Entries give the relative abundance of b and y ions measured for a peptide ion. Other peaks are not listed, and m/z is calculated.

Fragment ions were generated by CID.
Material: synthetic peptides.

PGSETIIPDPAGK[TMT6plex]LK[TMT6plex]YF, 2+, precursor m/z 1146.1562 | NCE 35
1381.861 = 100 <y8>
691.434 = 91 <y8^2+>
1593.940 = 71 <y10>
910.452 = 48 <b9>
698.372 = 31 <b7>
797.474 = 31 <y10^2+>
1097.630 = 30 <y16^2+>
854.016 = 23 <y11^2+>
585.288 = 22 <b6>
1069.119 = 19 <y15^2+>
371.156 = 13 <b4>
1213.771 = 12 <y6>
1707.025 = 12 <y11>
799.492 = 9 <y4>
1007.504 = 9 <b10>
472.204 = 6 <b5>
686.407 = 6 <y3>
795.425 = 6 <b8>
961.082 = 6 <y13^2+>
1025.603 = 5 <y14^2+>
1284.808 = 5 <y7>
803.456 = 4 <b14^2+>
1496.888 = 4 <y9>
1078.542 = 3 <b11>
1156.749 = 3 <y5>
1492.821 = 3 <b13>
1605.905 = 1 <b14>
1820.109 = 1 <y12>

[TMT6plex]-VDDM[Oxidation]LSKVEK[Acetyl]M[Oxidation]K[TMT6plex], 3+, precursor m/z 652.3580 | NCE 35
631.829 = 100 <b9^2+>
822.459 = 9 <y4>
523.311 = 8 <y2>
376.276 = 7 <y1>
693.417 = 7 <y3>
625.373 = 6 <y8^2+>
517.773 = 5 <b7^2+>
716.881 = 5 <b10^2+>
567.307 = 4 <b8^2+>
790.399 = 3 <b11^2+>
921.528 = 3 <y5>
347.212 = 2 <y3^2+>
1133.607 = 2 <b8>
411.733 = 1 <y4^2+>
461.267 = 1 <y5^2+>
559.292 = 1 <b3>

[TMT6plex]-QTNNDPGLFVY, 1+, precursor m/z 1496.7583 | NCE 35
802.389 = 100 <b5>
1315.684 = 39 <b10>
1216.616 = 26 <b9>
1069.548 = 15 <b8>
687.362 = 6 <b4>
956.464 = 4 <b7>
573.319 = 2 <b3>
695.376 = 2 <y6>

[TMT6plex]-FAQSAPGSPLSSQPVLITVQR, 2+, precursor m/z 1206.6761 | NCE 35
1678.949 = 100 <y16>
734.403 = 53 <b5>
1437.842 = 36 <y13>
663.366 = 30 <b4>
925.583 = 29 <y8>
975.510 = 22 <b8>
576.334 = 21 <b3>
1487.769 = 20 <b13>
1749.986 = 13 <y17>
1837.018 = 11 <y18>
448.276 = 10 <b2>
1910.058 = 10 <b17>
503.294 = 9 <y4>
1227.706 = 9 <y11>
1140.674 = 8 <y10>
729.462 = 7 <y6>
1524.874 = 7 <y14>
616.378 = 6 <y5>
1683.890 = 6 <b15>
377.239 = 5 <b1>
1053.641 = 5 <y9>
1185.646 = 5 <b10>
1272.679 = 5 <b11>
1581.896 = 5 <y15>
1796.974 = 5 <b16>
888.478 = 4 <b7>
1359.711 = 4 <b12>
839.978 = 3 <y16^2+>
1965.076 = 3 <y19>
831.456 = 2 <b6>
875.497 = 2 <y17^2+>
402.246 = 1 <y3>
1340.790 = 1 <y12>

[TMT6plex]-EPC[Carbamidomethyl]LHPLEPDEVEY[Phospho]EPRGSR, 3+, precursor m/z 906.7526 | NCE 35
866.439 = 100 <b5>
603.313 = 54 <b8^2+>
878.383 = 52 <y14^2+>
757.320 = 40 <y12^2+>
926.909 = 36 <y15^2+>
709.353 = 31 <b10^2+>
1205.619 = 31 <b8>
729.380 = 29 <b4>
1513.632 = 29 <y12>
1073.441 = 28 <y8>
1131.996 = 24 <y18^2+>
823.408 = 21 <b12^2+>
433.723 = 20 <b5^2+>
944.399 = 20 <y7>
538.792 = 18 <b7^2+>
887.930 = 18 <b13^2+>
572.326 = 17 <y5>
701.369 = 17 <y6>
708.793 = 17 <y11^2+>
773.874 = 17 <b11^2+>
1180.522 = 17 <y19^2+>
1417.698 = 15 <b10>
359.213 = 14 <b1>
1416.579 = 14 <y11>
1172.510 = 12 <y9>
616.296 = 11 <b3>
651.280 = 11 <y10^2+>
1076.576 = 9 <b7>
1200.543 = 9 <b17^2+>
1301.552 = 9 <y10>
821.841 = 8 <y13^2+>
1009.444 = 7 <b14^2+>
482.250 = 6 <b6^2+>
586.758 = 6 <y9^2+>
1122.492 = 6 <b16^2+>
1302.671 = 6 <b9>
286.667 = 5 <y5^2+>
456.266 = 5 <b2>
472.703 = 5 <y7^2+>
319.172 = 4 <y3>
651.839 = 4 <b9^2+>
963.492 = 4 <b6>
1272.569 = 4 <b19^2+>
475.274 = 3 <y4>
537.224 = 3 <y8^2+>
995.439 = 3 <y16^2+>
1755.759 = 3 <y14>
1051.981 = 2 <y17^2+>
1642.674 = 2 <y13>
1229.053 = 1 <b18^2+>
1546.741 = 1 <b11>
1852.811 = 1 <y15>

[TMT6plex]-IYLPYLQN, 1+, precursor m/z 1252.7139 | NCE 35
619.402 = 100 <b3>
506.318 = 48 <b2>
992.602 = 27 <b6>
634.320 = 26 <y5>
879.518 = 22 <b5>
1120.660 = 16 <b7>
716.454 = 11 <b4>
747.404 = 9 <y6>
910.467 = 9 <y7>
374.203 = 2 <y3>
537.267 = 1 <y4>

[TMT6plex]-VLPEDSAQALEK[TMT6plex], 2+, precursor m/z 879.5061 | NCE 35
1316.690 = 100 <y10>
975.567 = 83 <y7>
783.445 = 75 <b5>
442.323 = 55 <b2>
329.239 = 38 <b1>
1429.774 = 27 <y11>
376.276 = 19 <y1>
689.440 = 17 <y4>
505.318 = 15 <y2>
618.402 = 15 <y3>
1090.594 = 14 <y8>
1382.736 = 13 <b11>
1069.573 = 10 <b8>
1140.610 = 10 <b9>
668.418 = 9 <b4>
1253.694 = 9 <b10>
817.498 = 8 <y5>
941.514 = 8 <b7>
888.535 = 7 <y6>
658.848 = 5 <y10^2+>
715.390 = 5 <y11^2+>
1219.637 = 4 <y9>
870.477 = 2 <b6>
539.375 = 1 <b3>

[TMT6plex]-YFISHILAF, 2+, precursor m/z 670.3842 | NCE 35
587.845 = 100 <b8^2+>
552.326 = 68 <b7^2+>
495.784 = 62 <b6^2+>
439.242 = 40 <b5^2+>
877.477 = 8 <b5>
740.418 = 5 <b4>
990.561 = 5 <b6>
653.386 = 3 <b3>

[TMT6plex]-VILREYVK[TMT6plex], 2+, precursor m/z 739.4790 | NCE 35
376.276 = 100 <y1>
1102.682 = 89 <b7>
638.407 = 63 <y3>
711.508 = 56 <b4>
767.450 = 49 <y4>
1149.719 = 43 <y7>
840.550 = 40 <b5>
329.239 = 35 <b1>
442.323 = 31 <b2>
555.407 = 28 <b3>
1036.635 = 27 <y6>
502.311 = 16 <b6^2+>
551.845 = 16 <b7^2+>
1003.614 = 16 <b6>
475.344 = 13 <y2>
575.363 = 12 <y7^2+>
923.551 = 12 <y5>
518.821 = 9 <y6^2+>
356.258 = 3 <b4^2+>
420.779 = 1 <b5^2+>

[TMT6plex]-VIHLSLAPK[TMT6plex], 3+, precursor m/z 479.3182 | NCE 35
390.252 = 100 <b5^2+>
446.795 = 67 <b6^2+>
544.366 = 55 <y3>
346.736 = 42 <b4^2+>
579.382 = 42 <b3>
290.194 = 39 <b3^2+>
237.168 = 27 <y2^2+>
744.482 = 24 <y5>
376.276 = 21 <y1>
657.450 = 21 <y4>
442.323 = 12 <b2>
692.466 = 9 <b4>
429.287 = 6 <y6^2+>
963.619 = 6 <b7>
272.686 = 3 <y3^2+>

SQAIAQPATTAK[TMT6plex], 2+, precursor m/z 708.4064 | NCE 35
817.498 = 100 <y6>
599.315 = 38 <b6>
1016.594 = 22 <y8>
945.557 = 18 <y7>
471.256 = 13 <b5>
400.219 = 10 <b4>
600.861 = 10 <y10^2+>
287.135 = 9 <b3>
376.276 = 8 <y1>
447.313 = 7 <y2>
548.361 = 7 <y3>
565.343 = 6 <y9^2+>
649.408 = 6 <y4>
868.452 = 4 <b9>
1040.537 = 4 <b11>
216.098 = 3 <b2>
664.890 = 3 <y11^2+>
767.405 = 3 <b8>
969.500 = 3 <b10>
1129.678 = 3 <y9>
473.282 = 2 <y7^2+>
720.445 = 2 <y5>
508.801 = 1 <y8^2+>
696.367 = 1 <b7>
1200.715 = 1 <y10>